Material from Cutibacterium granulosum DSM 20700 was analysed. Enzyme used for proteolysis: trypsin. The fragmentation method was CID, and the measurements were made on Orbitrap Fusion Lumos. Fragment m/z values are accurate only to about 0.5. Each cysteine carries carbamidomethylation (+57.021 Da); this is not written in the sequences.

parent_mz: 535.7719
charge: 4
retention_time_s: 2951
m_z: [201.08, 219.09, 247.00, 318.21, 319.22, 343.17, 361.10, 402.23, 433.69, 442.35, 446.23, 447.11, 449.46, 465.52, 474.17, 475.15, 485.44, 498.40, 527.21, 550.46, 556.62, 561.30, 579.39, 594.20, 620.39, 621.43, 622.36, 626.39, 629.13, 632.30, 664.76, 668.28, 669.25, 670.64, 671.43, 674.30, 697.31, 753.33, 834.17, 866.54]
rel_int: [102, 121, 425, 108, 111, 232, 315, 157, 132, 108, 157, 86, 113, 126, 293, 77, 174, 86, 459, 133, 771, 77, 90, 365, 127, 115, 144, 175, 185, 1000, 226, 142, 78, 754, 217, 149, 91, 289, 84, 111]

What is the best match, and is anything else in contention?
1) MDNLSSVHSSIAAFTHVAPR - secure

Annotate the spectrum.
632.30 y18(3+), 556.62 y16(3+), 670.64 y19(3+), 527.21 y15(3+), 247.00 b2, 594.20 y17(3+), 361.10 b3, 474.17 b4, 343.17 y3, 629.13 y12(2+), 485.44 y9(2+), 446.23 a4, 465.52 y13(3+), 219.09 a2, 442.35 y4, 697.31 y13(2+), 579.39 y5, 498.40 y14(3+), 834.17 y16(2+), 475.15 b4 isotope